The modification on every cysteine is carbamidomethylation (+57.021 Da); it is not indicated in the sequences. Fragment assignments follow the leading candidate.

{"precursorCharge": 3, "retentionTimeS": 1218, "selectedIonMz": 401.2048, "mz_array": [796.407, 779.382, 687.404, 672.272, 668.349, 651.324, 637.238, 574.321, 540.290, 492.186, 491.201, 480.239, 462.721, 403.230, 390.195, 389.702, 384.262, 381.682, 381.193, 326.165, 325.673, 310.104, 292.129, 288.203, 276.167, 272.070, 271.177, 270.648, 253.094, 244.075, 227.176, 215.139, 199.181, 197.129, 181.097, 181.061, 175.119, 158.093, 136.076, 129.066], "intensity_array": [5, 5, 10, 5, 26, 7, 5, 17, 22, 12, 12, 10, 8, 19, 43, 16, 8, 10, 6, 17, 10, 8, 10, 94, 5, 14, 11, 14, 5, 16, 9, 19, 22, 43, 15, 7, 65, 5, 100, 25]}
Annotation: 136.076 is Imm-Y | 158.093 is y1-NH3 | 175.119 is y1 | 215.139 is a2 | 253.094 is internal HD | 270.648 is y4++ | 271.177 is y2-NH3 | 288.203 is y2 | 292.129 is internal YQ | 325.673 is y5-H2O++ | 326.165 is y5-NH3++ | 389.702 is y6-H2O++ | 390.195 is y6-NH3++ | 403.230 is y3 | 480.239 is y7++ | 540.290 is y4 | 651.324 is y5-NH3 | 668.349 is y5 | 779.382 is y6-NH3 | 796.407 is y6
Suggested sequence: ELYQQHDIR [0.99]
Modified residues: none; Molecular formula: C52H80N16O17; Mass error: +3.2 ppm; Bond coverage: 7 of 8; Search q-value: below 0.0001; Order not fixed by the main ion series: E1-L2

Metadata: Taxon: Moorella thermoacetica ATCC 39073. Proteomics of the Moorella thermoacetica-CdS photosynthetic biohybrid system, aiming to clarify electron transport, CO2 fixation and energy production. Protein digestion was performed with trypsin. Acquisition details: instrument Orbitrap Fusion Lumos, fragmentation HCD.